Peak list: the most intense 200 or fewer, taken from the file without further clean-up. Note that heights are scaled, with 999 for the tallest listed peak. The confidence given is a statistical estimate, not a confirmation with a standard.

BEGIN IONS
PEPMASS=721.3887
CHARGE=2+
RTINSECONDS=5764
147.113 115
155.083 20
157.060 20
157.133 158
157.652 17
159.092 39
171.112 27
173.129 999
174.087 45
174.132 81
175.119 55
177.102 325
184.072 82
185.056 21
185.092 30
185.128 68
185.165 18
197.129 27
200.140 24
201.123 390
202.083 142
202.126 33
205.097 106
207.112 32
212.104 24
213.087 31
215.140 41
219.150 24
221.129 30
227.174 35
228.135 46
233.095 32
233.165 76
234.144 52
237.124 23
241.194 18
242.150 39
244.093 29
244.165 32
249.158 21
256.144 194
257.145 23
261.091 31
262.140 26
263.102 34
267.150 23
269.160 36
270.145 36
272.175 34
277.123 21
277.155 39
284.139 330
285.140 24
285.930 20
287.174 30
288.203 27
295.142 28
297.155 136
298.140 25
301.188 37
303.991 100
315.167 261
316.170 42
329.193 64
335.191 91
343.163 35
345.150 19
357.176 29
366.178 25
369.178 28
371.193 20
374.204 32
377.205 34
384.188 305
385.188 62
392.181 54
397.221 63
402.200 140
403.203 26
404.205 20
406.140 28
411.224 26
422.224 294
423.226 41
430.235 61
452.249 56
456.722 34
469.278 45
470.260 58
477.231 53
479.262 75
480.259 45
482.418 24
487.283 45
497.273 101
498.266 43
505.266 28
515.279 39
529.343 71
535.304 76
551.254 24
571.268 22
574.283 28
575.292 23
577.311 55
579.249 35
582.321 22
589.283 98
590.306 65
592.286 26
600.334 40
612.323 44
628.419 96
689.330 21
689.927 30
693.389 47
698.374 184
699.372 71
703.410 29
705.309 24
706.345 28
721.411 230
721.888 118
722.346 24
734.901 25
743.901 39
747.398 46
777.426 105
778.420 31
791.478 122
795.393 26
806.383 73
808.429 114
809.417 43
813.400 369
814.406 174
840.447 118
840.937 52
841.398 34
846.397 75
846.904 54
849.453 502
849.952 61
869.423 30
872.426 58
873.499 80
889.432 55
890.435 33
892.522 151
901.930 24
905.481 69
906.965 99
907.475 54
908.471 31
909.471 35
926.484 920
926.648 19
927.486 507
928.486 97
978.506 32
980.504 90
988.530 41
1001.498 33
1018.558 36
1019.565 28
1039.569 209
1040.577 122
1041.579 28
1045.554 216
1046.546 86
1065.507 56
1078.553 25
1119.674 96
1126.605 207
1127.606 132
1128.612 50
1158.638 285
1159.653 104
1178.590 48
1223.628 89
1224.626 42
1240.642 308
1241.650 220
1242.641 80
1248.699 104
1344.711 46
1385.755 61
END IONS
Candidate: SINSILDYISTSK picked at isotope +1, 0.90
Modifications: none
Calculated mass: 1439.7508 Da
Explained intensity: 49%
Cleavages seen: 11 of 12
Neutral mass: 1440.763 Da (M+1 peak)
Order not shown by the fragments: S1-I2
Peak identities: 147.113 (y1), 173.129 (a2), 174.087 (NS-28 internal), 174.132 (a2+i), 184.072 (NS-18 internal), 200.140 (IN-28 internal), 201.123 (b2), 202.083 (NS internal), 202.126 (b2+i), 227.174 (IL internal), 228.135 (IN internal), 234.144 (y2), 249.158 (YI-28 internal), 277.155 (YI internal), 287.174 (a3), 297.155 (b3-18), 298.140 (b3-17), 315.167 (b3), 316.170 (b3+i), 335.191 (y3), 374.204 (a4), 384.188 (b4-18), 385.188 (b4-18+i), 392.181 (LDY internal), 402.200 (b4), 403.203 (b4+i), 422.224 (y4), 423.226 (y4+i), 497.273 (b5-18), 505.266 (ILDY internal), 515.279 (b5), 535.304 (y5), 698.374 (y6), 699.372 (y6+i), 795.393 (y7-18), 813.400 (y7), 814.406 (y7+i), 889.432 (b8-17), 890.435 (b8-17+i), 909.471 (y8-17), 926.484 (y8), 927.486 (y8+i), 928.486 (y8+2i), 1039.569 (y9), 1040.577 (y9+i), 1041.579 (y9+2i), 1126.605 (y10), 1127.606 (y10+i), 1128.612 (y10+2i), 1223.628 (y11-17), 1224.626 (y11-17+i), 1240.642 (y11), 1241.650 (y11+i)

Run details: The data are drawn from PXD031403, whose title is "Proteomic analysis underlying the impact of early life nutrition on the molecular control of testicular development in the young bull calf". The sample was taken from Bos taurus. The enzyme used for digestion was trypsin. The spectra come from Q Exactive, and fragmentation was by HCD.